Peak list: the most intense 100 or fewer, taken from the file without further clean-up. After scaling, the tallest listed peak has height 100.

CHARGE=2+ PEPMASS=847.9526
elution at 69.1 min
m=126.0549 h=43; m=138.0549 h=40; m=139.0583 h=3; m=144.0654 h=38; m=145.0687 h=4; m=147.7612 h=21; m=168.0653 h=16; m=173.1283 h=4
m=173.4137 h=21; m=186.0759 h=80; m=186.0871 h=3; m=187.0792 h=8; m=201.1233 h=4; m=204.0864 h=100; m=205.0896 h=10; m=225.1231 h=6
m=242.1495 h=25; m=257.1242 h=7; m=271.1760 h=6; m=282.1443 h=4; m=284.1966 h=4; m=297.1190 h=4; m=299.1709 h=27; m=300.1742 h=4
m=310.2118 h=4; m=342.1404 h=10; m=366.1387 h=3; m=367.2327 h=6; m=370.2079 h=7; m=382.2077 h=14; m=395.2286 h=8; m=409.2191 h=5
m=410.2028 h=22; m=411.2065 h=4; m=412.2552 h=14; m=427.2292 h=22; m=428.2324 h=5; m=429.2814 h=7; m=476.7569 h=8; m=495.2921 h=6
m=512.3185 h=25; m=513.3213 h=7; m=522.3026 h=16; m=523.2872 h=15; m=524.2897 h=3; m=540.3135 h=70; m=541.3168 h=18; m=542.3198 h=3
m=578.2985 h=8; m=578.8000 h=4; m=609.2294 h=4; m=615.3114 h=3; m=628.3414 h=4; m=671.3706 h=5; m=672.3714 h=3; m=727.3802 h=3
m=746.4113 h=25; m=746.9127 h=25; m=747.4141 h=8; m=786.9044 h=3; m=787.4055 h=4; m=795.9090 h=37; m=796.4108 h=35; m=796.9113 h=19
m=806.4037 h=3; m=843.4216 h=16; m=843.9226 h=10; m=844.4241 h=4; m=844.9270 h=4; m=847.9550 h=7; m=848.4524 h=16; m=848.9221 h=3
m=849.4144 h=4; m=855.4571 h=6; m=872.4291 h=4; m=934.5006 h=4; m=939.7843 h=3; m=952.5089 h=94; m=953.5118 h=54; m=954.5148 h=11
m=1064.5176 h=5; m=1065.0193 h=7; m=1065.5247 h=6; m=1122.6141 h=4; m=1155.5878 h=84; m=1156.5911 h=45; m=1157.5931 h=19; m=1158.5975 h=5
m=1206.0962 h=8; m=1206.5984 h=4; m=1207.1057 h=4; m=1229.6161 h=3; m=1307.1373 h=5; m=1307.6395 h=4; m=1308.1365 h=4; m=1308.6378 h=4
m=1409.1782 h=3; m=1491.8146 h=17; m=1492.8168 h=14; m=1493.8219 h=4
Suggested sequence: no reliable match
Neutral mass: 1693.891 Da

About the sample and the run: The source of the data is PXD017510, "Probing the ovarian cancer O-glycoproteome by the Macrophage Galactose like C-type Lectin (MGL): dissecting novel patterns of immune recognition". Sample origin: Homo sapiens. The sample: strain: OVCAR-3; material: total cell lysate; genotype: COSMC knockout (SimpleCell); medium: RPMI 1640 with 10% fetal calf serum; health: ovarian cancer; extract: VVA lectin weak affinity chromatography Tn-glycopeptide enrichment. The digestion used trypsin. These are HCD spectra acquired on Orbitrap Fusion.